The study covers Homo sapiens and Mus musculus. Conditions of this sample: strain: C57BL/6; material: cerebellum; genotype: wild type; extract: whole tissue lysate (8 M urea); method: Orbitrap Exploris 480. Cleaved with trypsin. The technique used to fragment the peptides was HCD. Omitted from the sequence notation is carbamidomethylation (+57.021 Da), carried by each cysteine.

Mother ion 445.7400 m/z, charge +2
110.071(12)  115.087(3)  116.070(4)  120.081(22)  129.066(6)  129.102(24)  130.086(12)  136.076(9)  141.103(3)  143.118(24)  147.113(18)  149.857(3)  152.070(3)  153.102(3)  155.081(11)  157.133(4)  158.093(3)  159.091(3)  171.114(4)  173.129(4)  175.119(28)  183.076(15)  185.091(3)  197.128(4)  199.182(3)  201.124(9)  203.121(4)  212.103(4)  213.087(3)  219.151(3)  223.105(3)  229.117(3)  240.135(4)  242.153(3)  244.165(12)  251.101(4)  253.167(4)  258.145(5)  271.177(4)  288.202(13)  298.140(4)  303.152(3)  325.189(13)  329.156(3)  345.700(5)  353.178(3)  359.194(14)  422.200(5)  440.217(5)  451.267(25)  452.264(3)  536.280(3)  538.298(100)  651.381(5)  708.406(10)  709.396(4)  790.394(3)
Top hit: (pyro)-QAGLSYIR, confident, 99%
Explained intensity: 63%
Bond coverage: 6 of 7
Neutral mass: 889.465 Da
Interpreted peaks:
110.071(12) [?]  115.087(3) [?]  116.070(4) [?]  120.081(22) [?]  129.066(6) [int AG]  129.102(24) [?]  130.086(12) [?]  136.076(9) [imm Y]  141.103(3) [?]  143.118(24) [int GL-CO]  147.113(18) [?]  149.857(3) [?]  152.070(3) [?]  153.102(3) [?]  155.081(11) [a2]  157.133(4) [?]  158.093(3) [y1-NH3]  159.091(3) [?]  171.114(4) [int GL]  173.129(4) [int LS-CO]  175.119(28) [y1]  183.076(15) [b2]  185.091(3) [?]  197.128(4) [?]  199.182(3) [?]  201.124(9) [int LS]  203.121(4) [?]  212.103(4) [a3]  213.087(3) [?]  219.151(3) [?]  223.105(3) [int SY-CO]  229.117(3) [?]  240.135(4) [int GLS-H2O]  242.153(3) [?]  244.165(12) [?]  251.101(4) [int SY]  253.167(4) [?]  258.145(5) [int GLS]  271.177(4) [y2-NH3]  288.202(13) [y2]  298.140(4) [?]  303.152(3) [?]  325.189(13) [a4]  329.156(3) [?]  345.700(5) [y6-H2O^2]  353.178(3) [b4]  359.194(14) [?]  422.200(5) [b5-H2O]  440.217(5) [b5]  451.267(25) [y3]  452.264(3) [?]  536.280(3) [?]  538.298(100) [y4]  651.381(5) [y5]  708.406(10) [y6]  709.396(4) [?]  790.394(3) [?]